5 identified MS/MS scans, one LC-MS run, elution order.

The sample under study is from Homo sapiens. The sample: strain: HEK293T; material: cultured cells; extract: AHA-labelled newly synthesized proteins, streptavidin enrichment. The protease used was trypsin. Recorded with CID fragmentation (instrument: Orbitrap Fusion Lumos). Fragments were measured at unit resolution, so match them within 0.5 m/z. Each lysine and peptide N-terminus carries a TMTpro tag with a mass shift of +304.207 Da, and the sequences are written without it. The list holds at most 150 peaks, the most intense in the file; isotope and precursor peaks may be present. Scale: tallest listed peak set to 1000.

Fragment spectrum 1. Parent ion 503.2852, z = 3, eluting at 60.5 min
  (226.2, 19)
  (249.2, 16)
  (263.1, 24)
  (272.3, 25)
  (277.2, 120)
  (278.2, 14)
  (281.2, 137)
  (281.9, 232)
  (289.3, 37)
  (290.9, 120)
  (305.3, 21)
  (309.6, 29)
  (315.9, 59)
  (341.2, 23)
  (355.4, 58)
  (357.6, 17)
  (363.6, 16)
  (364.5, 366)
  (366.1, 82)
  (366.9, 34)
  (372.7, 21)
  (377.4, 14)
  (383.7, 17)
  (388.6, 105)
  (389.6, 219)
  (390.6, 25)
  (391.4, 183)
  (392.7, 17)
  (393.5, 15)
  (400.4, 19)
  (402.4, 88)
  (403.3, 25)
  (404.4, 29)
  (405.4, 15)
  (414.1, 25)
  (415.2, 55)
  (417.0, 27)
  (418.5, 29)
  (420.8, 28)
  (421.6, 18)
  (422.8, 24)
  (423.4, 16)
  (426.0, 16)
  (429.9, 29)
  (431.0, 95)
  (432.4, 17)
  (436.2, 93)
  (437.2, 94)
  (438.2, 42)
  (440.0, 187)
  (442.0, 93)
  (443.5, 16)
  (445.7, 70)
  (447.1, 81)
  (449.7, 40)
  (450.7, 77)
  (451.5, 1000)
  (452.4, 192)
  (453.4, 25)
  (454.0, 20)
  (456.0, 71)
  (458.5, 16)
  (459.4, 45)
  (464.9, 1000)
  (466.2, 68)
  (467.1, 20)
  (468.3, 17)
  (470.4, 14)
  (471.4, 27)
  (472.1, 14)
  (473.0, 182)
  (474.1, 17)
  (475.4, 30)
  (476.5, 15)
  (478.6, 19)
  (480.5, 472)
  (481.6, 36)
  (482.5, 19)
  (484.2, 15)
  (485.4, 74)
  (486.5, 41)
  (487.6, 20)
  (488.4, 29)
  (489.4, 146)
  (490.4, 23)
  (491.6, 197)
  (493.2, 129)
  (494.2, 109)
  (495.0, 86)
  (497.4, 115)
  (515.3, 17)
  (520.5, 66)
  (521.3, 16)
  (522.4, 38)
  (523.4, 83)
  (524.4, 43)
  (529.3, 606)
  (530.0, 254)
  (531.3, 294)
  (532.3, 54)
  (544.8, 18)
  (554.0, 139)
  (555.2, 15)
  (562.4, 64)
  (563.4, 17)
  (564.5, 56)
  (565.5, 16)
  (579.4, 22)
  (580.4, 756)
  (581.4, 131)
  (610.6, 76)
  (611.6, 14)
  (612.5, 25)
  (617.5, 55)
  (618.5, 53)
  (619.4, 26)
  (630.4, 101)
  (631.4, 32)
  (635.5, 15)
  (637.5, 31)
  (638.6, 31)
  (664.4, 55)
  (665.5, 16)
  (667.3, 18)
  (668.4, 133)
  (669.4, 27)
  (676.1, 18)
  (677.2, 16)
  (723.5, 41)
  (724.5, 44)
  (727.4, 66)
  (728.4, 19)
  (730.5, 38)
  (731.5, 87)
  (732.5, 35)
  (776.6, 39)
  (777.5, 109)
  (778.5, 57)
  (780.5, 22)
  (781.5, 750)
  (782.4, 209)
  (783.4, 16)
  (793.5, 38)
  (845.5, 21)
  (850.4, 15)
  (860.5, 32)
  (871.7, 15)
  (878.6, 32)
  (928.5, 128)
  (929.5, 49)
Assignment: FPDLTVELNR, fairly high, 90%
Precursor mass error: -1.9 ppm
Fragment annotation: [(480.5, "y8++"), (531.3, "y4"), (440.0, "b5++"), (489.4, "b6++"), (554.0, "b7++"), (497.4, "prec-H2O+++"), (777.5, "b4"), (630.4, "y5"), (431.0, "b5-H2O++"), (402.4, "y3"), (731.5, "y6"), (366.1, "y6++"), (778.5, "b4 isotope"), (664.4, "b3"), (532.3, "y4 isotope"), (289.3, "y2"), (732.5, "y6 isotope"), (631.4, "y5 isotope"), (878.6, "b5"), (403.3, "y3 isotope"), (665.5, "b3 isotope")]

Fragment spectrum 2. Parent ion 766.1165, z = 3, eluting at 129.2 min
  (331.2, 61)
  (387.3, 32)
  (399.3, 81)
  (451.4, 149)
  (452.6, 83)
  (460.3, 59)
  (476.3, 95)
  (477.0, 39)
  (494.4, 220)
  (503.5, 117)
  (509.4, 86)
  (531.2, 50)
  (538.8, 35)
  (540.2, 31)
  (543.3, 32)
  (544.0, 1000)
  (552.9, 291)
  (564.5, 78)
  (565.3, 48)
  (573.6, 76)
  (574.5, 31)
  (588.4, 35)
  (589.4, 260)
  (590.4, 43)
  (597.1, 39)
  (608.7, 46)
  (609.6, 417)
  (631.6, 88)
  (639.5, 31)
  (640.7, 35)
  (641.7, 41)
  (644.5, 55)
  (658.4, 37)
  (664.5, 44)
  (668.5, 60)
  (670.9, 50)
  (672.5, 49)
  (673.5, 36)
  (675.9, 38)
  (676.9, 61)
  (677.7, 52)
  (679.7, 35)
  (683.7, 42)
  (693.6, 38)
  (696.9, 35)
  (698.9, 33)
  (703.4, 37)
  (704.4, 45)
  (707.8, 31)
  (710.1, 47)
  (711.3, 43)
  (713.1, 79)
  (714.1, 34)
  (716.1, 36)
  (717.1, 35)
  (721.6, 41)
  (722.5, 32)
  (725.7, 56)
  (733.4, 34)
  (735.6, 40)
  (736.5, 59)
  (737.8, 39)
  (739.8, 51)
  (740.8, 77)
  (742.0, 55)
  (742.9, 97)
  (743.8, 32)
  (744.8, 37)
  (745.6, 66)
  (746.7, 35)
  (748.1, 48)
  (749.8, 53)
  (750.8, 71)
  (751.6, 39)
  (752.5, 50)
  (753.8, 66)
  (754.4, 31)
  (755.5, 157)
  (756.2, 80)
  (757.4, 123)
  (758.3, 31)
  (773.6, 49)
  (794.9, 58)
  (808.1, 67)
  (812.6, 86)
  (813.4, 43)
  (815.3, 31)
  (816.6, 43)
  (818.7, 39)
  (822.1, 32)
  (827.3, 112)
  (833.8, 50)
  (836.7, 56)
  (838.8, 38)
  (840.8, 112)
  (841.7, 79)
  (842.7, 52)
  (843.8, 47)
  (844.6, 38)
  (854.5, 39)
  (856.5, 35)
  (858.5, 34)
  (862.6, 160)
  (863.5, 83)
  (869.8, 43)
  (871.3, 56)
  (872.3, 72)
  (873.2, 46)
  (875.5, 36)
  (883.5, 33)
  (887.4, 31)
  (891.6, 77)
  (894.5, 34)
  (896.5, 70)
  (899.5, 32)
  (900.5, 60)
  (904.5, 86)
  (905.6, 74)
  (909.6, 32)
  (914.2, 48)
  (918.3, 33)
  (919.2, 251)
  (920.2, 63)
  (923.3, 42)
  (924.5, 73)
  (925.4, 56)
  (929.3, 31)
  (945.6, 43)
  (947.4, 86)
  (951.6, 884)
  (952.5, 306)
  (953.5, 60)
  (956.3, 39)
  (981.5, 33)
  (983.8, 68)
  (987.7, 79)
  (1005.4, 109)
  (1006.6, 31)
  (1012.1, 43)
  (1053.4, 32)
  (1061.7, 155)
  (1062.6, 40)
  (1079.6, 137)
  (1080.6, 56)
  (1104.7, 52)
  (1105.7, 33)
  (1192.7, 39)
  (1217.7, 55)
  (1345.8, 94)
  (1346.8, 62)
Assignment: QGVPAFTVLQPEGPLAVLR, high, 99%
Precursor mass error: +0.1 ppm
Fragment annotation: [(951.6, "y9"), (609.6, "b9++"), (952.5, "y9 isotope"), (552.9, "b8++"), (589.4, "b3"), (1061.7, "b18++"), (1079.6, "y10"), (757.4, "b5"), (503.5, "b7++"), (1005.4, "b17++ or b7"), (476.3, "y9++"), (1345.8, "b10"), (904.5, "b6"), (1346.8, "b10 isotope"), (1080.6, "y10 isotope"), (1217.7, "b9"), (1104.7, "b8"), (590.4, "b3 isotope"), (1192.7, "y11"), (1105.7, "b8 isotope"), (387.3, "y3"), (758.3, "b5 isotope")]

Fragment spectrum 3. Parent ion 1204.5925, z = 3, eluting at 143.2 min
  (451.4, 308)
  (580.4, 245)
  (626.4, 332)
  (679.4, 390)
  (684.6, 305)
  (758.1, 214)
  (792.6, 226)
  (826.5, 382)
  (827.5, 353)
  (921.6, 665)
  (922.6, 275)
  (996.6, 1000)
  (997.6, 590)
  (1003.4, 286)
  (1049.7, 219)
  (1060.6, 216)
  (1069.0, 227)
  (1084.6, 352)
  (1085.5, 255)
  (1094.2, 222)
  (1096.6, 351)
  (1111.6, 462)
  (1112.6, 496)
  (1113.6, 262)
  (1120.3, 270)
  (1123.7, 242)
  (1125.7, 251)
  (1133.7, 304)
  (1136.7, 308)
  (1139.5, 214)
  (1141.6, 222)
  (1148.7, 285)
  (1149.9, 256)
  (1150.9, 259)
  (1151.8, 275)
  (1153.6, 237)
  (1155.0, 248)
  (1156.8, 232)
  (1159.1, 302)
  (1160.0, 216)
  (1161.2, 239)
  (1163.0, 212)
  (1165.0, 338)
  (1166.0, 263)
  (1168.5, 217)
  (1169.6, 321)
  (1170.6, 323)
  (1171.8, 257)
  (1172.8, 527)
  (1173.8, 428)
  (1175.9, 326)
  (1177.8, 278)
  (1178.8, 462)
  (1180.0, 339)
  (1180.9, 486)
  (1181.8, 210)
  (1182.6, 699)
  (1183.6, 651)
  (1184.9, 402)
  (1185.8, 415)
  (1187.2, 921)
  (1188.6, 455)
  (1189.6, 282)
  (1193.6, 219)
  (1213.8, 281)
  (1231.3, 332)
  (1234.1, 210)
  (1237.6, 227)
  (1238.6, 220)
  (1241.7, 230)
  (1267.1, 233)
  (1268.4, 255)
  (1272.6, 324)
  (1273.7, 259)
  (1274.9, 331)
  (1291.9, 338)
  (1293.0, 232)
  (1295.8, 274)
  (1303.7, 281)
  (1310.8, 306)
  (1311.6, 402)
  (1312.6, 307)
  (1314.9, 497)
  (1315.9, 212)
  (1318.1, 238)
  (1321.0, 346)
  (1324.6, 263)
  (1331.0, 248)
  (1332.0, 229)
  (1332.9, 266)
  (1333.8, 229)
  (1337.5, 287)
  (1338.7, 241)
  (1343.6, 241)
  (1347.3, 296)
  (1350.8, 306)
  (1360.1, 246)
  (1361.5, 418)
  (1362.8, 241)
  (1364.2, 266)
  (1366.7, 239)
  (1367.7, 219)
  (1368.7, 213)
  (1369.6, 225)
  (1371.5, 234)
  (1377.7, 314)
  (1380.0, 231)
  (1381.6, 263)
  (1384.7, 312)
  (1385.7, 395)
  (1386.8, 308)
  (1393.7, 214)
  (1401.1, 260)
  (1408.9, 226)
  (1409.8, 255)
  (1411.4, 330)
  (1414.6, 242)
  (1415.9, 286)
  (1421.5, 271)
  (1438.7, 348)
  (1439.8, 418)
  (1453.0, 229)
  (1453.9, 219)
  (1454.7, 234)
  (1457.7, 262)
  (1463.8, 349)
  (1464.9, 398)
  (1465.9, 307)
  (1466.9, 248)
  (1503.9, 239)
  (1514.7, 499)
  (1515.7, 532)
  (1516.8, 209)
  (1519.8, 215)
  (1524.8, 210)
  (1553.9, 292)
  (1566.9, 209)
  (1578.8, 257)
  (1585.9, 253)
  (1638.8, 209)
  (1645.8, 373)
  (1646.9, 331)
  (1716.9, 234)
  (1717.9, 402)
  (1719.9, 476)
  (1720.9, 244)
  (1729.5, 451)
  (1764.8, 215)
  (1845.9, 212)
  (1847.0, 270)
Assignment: GFAVLEYETAEMAEEAQQQADGLSLGGSHLR, high, 99%
Precursor mass error: +0.6 ppm
Fragment annotation: [(996.6, "y10"), (1182.6, "y12"), (921.6, "b6"), (1183.6, "y12 isotope"), (997.6, "y10 isotope"), (1515.7, "b11 isotope"), (1514.7, "b11"), (1314.9, "b9"), (1111.6, "y11"), (1385.7, "b10"), (679.4, "b4"), (826.5, "y8"), (1645.8, "b12"), (1084.6, "b7"), (1438.7, "y14"), (626.4, "y6"), (1646.9, "b12 isotope"), (1386.8, "b10 isotope"), (1310.8, "y13"), (922.6, "b6 isotope"), (1151.8, "b18++"), (1847.0, "b14 isotope"), (1085.5, "b7 isotope"), (580.4, "b3"), (1716.9, "b13"), (1049.7, "y20++"), (1393.7, "b23++"), (1315.9, "b9 isotope"), (1845.9, "b14"), (1566.9, "y15")]

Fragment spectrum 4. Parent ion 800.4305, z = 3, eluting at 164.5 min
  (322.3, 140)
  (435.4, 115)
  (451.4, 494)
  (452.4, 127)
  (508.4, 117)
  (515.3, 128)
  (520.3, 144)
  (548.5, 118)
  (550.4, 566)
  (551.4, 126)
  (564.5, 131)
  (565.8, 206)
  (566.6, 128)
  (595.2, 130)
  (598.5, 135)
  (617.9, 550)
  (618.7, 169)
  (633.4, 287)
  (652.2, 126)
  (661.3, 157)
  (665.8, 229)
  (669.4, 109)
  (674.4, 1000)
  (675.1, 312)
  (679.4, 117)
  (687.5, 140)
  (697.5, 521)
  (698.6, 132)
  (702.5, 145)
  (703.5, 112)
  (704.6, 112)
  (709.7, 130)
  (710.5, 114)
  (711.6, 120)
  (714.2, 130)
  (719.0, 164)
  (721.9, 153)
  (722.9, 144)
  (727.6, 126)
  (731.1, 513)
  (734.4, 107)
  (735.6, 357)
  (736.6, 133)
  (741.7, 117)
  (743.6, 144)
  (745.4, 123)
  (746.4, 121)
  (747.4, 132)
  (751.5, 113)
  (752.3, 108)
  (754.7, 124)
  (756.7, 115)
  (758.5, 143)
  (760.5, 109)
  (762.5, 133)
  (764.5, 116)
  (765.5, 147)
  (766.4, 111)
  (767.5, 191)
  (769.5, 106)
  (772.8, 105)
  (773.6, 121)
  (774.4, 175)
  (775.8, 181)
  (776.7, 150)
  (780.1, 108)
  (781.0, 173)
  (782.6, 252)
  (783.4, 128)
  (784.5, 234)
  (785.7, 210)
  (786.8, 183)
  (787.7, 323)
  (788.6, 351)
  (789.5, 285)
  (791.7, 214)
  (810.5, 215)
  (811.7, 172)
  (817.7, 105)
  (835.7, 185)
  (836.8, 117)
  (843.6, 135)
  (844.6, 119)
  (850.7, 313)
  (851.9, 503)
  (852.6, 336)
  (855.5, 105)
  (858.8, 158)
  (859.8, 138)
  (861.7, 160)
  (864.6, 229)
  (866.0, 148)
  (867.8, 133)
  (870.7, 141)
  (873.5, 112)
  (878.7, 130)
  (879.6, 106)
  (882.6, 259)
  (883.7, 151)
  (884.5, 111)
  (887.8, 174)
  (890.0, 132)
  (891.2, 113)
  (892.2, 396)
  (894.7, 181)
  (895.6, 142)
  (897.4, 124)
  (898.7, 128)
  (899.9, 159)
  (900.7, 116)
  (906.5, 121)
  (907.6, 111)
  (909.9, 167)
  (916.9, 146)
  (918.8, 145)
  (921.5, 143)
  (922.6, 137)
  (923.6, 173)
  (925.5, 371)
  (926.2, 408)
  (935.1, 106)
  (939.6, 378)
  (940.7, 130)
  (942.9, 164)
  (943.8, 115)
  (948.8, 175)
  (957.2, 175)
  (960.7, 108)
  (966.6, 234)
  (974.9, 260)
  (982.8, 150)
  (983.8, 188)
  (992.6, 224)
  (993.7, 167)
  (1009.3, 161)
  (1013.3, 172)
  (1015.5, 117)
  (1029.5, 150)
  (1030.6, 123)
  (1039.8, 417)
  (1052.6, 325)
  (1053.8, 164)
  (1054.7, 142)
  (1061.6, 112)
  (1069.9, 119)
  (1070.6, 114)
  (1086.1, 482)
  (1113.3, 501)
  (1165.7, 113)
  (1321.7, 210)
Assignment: TSEIEGANQLLELFDLFR, fairly high, 90%
Precursor mass error: -0.3 ppm
Fragment annotation: [(674.4, "b10++"), (550.4, "y4"), (617.9, "b9++"), (697.5, "y5"), (731.1, "b11++"), (851.9, "b13++"), (1113.3, "b17++"), (1039.8, "b16++"), (939.6, "y7"), (925.5, "b14++"), (735.6, "b4"), (1052.6, "y8"), (864.6, "b5"), (992.6, "b7"), (810.5, "y6"), (993.7, "b7 isotope"), (1053.8, "y8 isotope"), (921.5, "b6"), (322.3, "y2"), (736.6, "b4 isotope"), (698.6, "y5 isotope"), (940.7, "y7 isotope"), (551.4, "y4 isotope"), (435.4, "y3"), (1165.7, "y9")]

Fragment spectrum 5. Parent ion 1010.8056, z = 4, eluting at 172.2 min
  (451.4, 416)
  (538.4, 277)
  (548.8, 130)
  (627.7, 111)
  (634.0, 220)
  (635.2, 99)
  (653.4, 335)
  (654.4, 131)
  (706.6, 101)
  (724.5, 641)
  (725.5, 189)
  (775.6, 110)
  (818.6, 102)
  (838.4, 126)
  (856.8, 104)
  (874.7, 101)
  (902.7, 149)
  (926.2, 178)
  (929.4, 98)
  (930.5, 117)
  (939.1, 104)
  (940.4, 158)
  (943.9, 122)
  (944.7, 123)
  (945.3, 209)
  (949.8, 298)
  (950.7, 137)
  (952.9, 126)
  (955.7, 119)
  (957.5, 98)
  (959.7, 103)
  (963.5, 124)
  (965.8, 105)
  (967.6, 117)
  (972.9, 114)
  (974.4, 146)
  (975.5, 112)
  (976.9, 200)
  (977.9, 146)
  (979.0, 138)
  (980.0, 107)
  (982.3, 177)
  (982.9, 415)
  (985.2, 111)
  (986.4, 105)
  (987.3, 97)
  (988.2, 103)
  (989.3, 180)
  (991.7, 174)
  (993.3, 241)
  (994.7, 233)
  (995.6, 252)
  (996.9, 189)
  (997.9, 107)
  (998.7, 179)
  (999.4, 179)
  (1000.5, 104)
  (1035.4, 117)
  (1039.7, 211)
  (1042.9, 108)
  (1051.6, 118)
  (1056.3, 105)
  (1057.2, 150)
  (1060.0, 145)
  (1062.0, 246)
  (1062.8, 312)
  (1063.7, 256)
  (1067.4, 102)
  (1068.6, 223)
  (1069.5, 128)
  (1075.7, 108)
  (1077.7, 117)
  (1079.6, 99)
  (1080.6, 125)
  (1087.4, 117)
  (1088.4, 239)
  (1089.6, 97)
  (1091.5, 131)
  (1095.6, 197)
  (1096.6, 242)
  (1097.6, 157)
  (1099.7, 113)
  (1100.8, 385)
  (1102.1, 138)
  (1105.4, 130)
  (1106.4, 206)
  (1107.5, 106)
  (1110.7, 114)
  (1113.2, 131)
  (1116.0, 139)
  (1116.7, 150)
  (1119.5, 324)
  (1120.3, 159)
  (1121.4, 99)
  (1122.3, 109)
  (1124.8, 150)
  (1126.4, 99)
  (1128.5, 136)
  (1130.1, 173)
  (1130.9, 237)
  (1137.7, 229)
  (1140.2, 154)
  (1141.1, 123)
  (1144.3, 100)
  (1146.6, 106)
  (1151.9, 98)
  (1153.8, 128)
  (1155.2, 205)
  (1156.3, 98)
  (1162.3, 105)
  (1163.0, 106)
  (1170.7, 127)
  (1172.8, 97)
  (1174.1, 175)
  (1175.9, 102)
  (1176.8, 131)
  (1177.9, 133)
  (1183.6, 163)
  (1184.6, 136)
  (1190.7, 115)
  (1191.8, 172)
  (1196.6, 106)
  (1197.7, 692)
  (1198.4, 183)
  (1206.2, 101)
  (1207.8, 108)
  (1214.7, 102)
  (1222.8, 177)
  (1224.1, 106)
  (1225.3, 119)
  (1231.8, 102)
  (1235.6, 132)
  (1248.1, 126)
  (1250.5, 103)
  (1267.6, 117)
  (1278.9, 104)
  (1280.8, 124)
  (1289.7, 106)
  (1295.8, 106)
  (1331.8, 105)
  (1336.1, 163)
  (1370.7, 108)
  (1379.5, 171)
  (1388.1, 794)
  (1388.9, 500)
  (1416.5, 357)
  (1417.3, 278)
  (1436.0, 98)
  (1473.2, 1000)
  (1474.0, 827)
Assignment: LFYSNIQTVINNWLLIEGHTIGIGDSIADSK, high, 99%
Precursor mass error: +0.4 ppm
Fragment annotation: [(1473.2, "b23++"), (1388.1, "b21++"), (724.5, "y4"), (451.4, "y1"), (1416.5, "b22++"), (653.4, "y3"), (1119.5, "b16++"), (1062.8, "b15++"), (538.4, "y2"), (1096.6, "y8"), (1039.7, "y7"), (725.5, "y4 isotope"), (1097.6, "y8 isotope"), (902.7, "y15++"), (654.4, "y3 isotope"), (1170.7, "b7"), (1280.8, "b19++"), (1370.7, "b9"), (1079.6, "y8-NH3"), (1436.0, "y24++")]